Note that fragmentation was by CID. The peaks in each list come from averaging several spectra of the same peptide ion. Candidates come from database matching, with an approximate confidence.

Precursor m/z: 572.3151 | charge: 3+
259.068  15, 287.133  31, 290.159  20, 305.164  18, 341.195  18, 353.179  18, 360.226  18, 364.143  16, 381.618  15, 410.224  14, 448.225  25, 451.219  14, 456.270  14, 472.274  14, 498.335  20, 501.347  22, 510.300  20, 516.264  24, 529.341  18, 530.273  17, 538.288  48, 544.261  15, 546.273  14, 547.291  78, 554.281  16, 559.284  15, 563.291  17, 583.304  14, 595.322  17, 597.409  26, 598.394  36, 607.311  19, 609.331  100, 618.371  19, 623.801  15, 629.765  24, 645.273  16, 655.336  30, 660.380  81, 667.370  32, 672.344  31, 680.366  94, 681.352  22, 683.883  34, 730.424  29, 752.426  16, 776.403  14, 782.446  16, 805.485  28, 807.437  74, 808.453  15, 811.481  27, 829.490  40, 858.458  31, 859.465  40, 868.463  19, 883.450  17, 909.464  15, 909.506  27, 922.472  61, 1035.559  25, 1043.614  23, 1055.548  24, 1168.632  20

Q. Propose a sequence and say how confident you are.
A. HVTSLAALDFLVC(cam)LR [0.99]

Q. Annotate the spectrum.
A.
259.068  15 [?], 287.133  31 [?], 290.159  20 [?], 305.164  18 [b6++], 341.195  18 [?], 353.179  18 [?], 360.226  18 [int FLV], 364.143  16 [?], 381.618  15 [?], 410.224  14 [?], 448.225  25 [y3], 451.219  14 [?], 456.270  14 [?], 472.274  14 [?], 498.335  20 [?], 501.347  22 [?], 510.300  20 [a5], 516.264  24 [?], 529.341  18 [?], 530.273  17 [y4-NH3], 538.288  48 [b5], 544.261  15 [?], 546.273  14 [?], 547.291  78 [y4], 554.281  16 [?], 559.284  15 [?], 563.291  17 [?], 583.304  14 [?], 595.322  17 [?], 597.409  26 [?], 598.394  36 [?], 607.311  19 [?], 609.331  100 [b6], 618.371  19 [?], 623.801  15 [?], 629.765  24 [?], 645.273  16 [?], 655.336  30 [?], 660.380  81 [y5], 667.370  32 [?], 672.344  31 [?], 680.366  94 [b7], 681.352  22 [?], 683.883  34 [?], 730.424  29 [?], 752.426  16 [?], 776.403  14 [?], 782.446  16 [?], 805.485  28 [?], 807.437  74 [y6], 808.453  15 [y6 13C], 811.481  27 [?], 829.490  40 [?], 858.458  31 [?], 859.465  40 [?], 868.463  19 [?], 883.450  17 [?], 909.464  15 [?], 909.506  27 [?], 922.472  61 [y7], 1035.559  25 [y8], 1043.614  23 [?], 1055.548  24 [b10], 1168.632  20 [b11]

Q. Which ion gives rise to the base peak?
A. Peak m/z 609.331 -> b6: the first 6 residues (HVTSLA), charge 1+.